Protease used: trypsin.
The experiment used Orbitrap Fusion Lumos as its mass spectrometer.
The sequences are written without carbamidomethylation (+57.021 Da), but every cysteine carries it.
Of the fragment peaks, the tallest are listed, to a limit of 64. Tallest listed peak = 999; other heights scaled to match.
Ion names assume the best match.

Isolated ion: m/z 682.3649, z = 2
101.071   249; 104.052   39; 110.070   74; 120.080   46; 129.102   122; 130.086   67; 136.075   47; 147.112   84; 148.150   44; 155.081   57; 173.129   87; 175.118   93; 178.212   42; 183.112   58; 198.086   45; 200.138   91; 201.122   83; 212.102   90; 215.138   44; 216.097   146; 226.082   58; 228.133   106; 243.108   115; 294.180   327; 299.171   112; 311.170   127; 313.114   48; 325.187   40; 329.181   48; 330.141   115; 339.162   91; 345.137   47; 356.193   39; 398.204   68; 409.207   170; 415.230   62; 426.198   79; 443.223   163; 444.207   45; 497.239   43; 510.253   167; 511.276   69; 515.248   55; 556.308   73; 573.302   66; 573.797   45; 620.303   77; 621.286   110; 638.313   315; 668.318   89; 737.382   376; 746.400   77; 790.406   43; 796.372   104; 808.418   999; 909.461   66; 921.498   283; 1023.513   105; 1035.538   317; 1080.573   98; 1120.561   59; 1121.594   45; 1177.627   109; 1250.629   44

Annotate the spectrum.
y1 +K (147.112), y2 +F (294.180), y3 +D (409.207), y4 +T (510.253), y5 +Q (638.313), y6 +V (737.382), y7 +A (808.418), y8 +I (921.498), y9 +N (1035.538), y11 +SQ (1250.629), b2 +LS (201.122), b3 +Q (329.181), b4 +N (443.223), b5 +I (556.308), y1-H2O (129.102), y1-NH3 (130.086), y5-H2O (620.303), y5-NH3 (621.286), y7-H2O (790.406), y10-H2O++ (573.302), y10-NH3++ (573.797), b2-H2O (183.112), b3-H2O (311.170), b4-NH3 (426.198), a2 (173.129), a4 (415.230), int(SQ-H2O) (198.086), int(NI-CO) (200.138), int(SQ) (216.097), int(NI) (228.133), int(QN) (243.108), int(NIA) (299.171), int(SQN) (330.141), int(QTD) (345.137), int(QNI) (356.193), int(VQTD) (444.207), immonium Q (101.071), immonium F (120.080)

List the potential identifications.
LSQNIAVQTDFK
Assignment confidence: confident, 99%

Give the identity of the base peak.
Identity of m/z 808.418: y7 - the last 7 residues (AVQTDFK), charge 1+.

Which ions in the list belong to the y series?
y1, y2, y3, y4, y5, y6, y7, y8, y9 and y11.

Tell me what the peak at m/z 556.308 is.
Identity of m/z 556.308: b5 - the first 5 residues (LSQNI), charge 1+.